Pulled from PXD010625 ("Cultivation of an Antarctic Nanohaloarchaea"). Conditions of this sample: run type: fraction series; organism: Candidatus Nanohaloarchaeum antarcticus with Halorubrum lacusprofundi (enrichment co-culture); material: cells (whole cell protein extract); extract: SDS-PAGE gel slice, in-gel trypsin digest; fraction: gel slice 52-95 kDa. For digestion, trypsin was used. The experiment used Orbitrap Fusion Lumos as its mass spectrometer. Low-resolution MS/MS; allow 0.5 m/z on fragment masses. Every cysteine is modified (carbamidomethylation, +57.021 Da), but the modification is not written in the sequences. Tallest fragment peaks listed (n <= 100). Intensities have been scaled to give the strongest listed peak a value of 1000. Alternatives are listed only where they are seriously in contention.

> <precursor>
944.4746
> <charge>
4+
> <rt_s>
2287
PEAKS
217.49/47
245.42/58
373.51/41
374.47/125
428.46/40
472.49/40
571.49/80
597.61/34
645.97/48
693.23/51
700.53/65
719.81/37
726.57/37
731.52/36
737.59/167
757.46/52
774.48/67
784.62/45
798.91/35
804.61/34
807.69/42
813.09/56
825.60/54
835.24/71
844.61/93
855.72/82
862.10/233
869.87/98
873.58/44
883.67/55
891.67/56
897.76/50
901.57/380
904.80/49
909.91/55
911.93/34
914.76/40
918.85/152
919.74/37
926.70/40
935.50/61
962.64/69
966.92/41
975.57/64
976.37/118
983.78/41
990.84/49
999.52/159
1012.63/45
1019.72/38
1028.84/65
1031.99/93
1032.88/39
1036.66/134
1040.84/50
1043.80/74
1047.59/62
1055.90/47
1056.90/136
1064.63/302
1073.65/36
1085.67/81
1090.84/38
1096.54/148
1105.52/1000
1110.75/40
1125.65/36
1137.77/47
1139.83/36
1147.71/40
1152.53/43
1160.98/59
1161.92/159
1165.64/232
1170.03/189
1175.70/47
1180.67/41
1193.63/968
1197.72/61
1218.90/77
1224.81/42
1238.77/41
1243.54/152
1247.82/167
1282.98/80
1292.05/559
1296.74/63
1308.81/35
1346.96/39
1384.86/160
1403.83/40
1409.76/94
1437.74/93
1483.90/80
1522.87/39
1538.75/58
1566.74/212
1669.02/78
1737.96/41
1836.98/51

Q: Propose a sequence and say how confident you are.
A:
  VREADEGSGYEPFEPDNTIGKVHGFTGNWLVLIK (0.99)

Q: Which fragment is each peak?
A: 373.51 = y3, 472.49 = y4, 571.49 = b5, 645.97 = b12(2+), 700.53 = b6, 757.46 = b7, 835.24 = y15(2+), 844.61 = b8, 855.72 = y23-H2O(3+), 891.67 = y16(2+), 901.57 = b9, 999.52 = y18(2+), 1036.66 = a10, 1043.80 = y9, 1056.90 = y19(2+), 1064.63 = b10, 1105.52 = y20(2+), 1165.64 = a11, 1170.03 = y21(2+), 1175.70 = b11-H2O, 1193.63 = b11, 1243.54 = y22(2+), 1247.82 = y11, 1292.05 = y23(2+), 1384.86 = y12, 1409.76 = a13, 1437.74 = b13, 1483.90 = y13, 1566.74 = b14, 1669.02 = y15

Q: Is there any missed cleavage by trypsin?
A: 2 (after R2 and K21).